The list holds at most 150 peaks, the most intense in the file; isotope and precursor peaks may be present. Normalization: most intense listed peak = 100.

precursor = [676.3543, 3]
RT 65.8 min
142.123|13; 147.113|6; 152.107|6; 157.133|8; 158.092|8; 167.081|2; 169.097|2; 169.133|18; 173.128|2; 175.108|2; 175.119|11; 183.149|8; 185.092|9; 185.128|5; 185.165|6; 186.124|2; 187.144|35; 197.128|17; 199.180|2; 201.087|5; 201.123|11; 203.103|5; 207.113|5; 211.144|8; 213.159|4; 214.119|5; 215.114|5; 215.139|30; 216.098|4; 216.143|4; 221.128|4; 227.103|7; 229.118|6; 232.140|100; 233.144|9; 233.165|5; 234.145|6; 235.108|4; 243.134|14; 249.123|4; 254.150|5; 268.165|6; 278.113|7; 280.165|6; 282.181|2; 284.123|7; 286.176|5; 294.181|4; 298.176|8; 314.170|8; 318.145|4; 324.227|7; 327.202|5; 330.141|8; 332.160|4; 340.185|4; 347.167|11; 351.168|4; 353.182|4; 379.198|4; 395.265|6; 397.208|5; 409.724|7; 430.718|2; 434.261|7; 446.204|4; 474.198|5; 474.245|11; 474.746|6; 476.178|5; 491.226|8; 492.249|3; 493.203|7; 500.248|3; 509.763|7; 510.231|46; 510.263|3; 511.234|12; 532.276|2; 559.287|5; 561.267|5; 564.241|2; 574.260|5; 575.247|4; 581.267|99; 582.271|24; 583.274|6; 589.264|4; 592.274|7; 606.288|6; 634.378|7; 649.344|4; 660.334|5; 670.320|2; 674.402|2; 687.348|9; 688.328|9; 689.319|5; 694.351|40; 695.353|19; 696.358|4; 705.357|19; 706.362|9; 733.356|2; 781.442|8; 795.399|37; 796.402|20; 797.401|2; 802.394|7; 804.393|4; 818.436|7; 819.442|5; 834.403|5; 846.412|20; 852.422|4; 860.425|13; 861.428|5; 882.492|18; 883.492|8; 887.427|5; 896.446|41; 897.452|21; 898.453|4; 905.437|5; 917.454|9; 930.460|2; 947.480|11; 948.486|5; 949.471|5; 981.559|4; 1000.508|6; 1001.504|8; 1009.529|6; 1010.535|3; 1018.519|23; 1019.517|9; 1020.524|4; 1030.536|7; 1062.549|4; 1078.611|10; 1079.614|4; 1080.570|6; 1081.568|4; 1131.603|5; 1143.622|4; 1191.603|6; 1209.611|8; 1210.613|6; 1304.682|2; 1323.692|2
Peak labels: 175.12 is y1 +R; 232.14 is y2 +G; 347.17 is y3 +D; 510.23 is y4 +Y; 581.27 is y5 +A; 694.35 is y6 +L; 795.40 is y7 +T; 896.45 is y8 +T; 1009.53 is y9 +L; 1080.57 is y10 +A; 1209.61 is y11 +E; 215.14 is b2 +LT; 492.25 is b5 +GGY; 606.29 is b6 +N; 705.36 is b7 +V; 818.44 is b8 +I; 947.48 is b9 +E; 1018.52 is b10 +A; 1131.60 is b11 +L; 158.09 is y1-NH3; 215.11 is y2-NH3; 330.14 is y3-NH3; 493.20 is y4-NH3; 564.24 is y5-NH3; 1062.55 is y10-H2O; 532.28 is y10-NH3(2+); 1191.60 is y11-H2O; 1304.68 is y12-H2O; 197.13 is b2-H2O; 254.15 is b3-H2O; 589.26 is b6-NH3; 687.35 is b7-H2O; 688.33 is b7-NH3; 930.46 is b9-NH3; 1000.51 is b10-H2O; 187.14 is a2; 157.13 is internal-AL-CO; 175.11 is internal-TT-CO; 185.09 is internal-TT-H2O; 185.13 is internal-AL; 185.17 is internal-VI-CO; 186.12 is internal-NV-CO; 201.09 is internal-EA; 203.10 is internal-TT; 207.11 is internal-AY-CO; 213.16 is internal-VI; 214.12 is internal-NV; 216.10 is internal-TGG; 235.11 is internal-AY; 243.13 is internal-IE; 268.17 is internal-ALT-H2O; 278.11 is internal-YN; 286.18 is internal-ALT; 314.17 is internal-IEA; 327.20 is internal-NVI; 216.14 is b2 M+1; 233.14 is y2 M+1; 511.23 is y4 M+1; 582.27 is y5 M+1; 583.27 is y5 M+2; 695.35 is y6 M+1; 696.36 is y6 M+2; 706.36 is b7 M+1; 796.40 is y7 M+1; 797.40 is y7 M+2; 819.44 is b8 M+1; 897.45 is y8 M+1; 898.45 is y8 M+2; 948.49 is b9 M+1; 1010.54 is y9 M+1; 1019.52 is b10 M+1; 1020.52 is b10 M+2; 1081.57 is y10 M+1; 1210.61 is y11 M+1
Interpretation: LTGGYNVIEALTTLAYDGR
How sure: very high
Modified residues: none
Chemical formula: C90H143N23O30
Monoisotopic mass: 2026.0371 Da
Share of listed intensity explained: 67%
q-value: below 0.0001
Source protein: Exported protein (VSAL_I1069, B6EIW0)
Location: 129-147
Measured neutral mass: 2026.041 Da
Stretches of unproven order: L1-T2, G3-Y5
Likely interfering peptide: YGPEIEIFPVTFSISLSK (3+, m/z 676.36): 147.11 is y1; 234.15 is y2; 318.15 is b3; 434.26 is y4; 634.38 is y6; 781.44 is y7; 802.39 is b7; 882.49 is y8; 949.47 is b8; 981.56 is y9; 1078.61 is y10

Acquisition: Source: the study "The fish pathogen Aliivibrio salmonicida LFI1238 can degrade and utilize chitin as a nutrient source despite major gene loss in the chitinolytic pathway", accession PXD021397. Species of origin: Aliivibrio salmonicida LFI1238. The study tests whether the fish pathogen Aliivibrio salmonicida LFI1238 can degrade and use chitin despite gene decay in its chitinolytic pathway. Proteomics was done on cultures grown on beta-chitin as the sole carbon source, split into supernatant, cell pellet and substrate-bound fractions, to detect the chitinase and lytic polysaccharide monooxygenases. Experimental condition: strain: LFI1238; medium: minimal medium with 1% beta-chitin as sole carbon source; time: mid-exponential phase. Enzyme used for proteolysis: trypsin. Spectra were acquired by HCD fragmentation; the instrument was Q Exactive.